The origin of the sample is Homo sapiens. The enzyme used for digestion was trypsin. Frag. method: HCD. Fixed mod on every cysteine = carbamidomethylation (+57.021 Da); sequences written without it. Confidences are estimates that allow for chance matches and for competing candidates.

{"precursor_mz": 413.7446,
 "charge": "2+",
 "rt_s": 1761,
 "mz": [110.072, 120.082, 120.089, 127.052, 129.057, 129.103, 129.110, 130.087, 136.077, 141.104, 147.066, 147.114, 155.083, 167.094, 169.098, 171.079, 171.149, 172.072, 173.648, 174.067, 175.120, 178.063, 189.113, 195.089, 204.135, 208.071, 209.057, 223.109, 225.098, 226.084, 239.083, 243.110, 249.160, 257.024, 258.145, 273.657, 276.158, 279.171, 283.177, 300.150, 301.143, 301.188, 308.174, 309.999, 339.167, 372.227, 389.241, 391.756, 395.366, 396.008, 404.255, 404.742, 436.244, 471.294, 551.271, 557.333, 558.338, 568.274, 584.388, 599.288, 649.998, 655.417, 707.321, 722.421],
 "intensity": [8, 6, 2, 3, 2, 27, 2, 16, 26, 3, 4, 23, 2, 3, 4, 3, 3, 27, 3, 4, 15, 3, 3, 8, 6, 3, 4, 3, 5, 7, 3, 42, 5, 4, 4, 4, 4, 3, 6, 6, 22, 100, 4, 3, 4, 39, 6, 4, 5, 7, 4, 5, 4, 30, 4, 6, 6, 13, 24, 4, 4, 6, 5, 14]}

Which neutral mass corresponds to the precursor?
Neutral mass = 2 × (m/z − 1.00728) = 825.475 Da.

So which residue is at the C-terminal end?
That is lysine (K).

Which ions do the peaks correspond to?
y1	147.11
y2	204.14
y3	301.19
y4	372.23
y5	471.29
y7	655.42
b2	172.07
b3	243.11
y1-H2O	129.10
y1-NH3	130.09
y3-H2O	283.18
b3-H2O	225.10
b3-NH3	226.08
b4-NH3	339.17
precursor-H2O++	404.74
int. AP-CO	141.10
int. PG	155.08
int. AP	169.10

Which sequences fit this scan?
#1 NGAIVAPGK - confident

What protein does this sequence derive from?
Trinucleotide repeat-containing gene 6B protein (TNRC6B, Q9UPQ9), residues 1419 to 1427.

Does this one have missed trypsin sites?
The peptide contains none.

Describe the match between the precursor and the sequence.
Expected m/z 413.7427; deviation +4.6 ppm.

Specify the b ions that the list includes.
b2 and b3.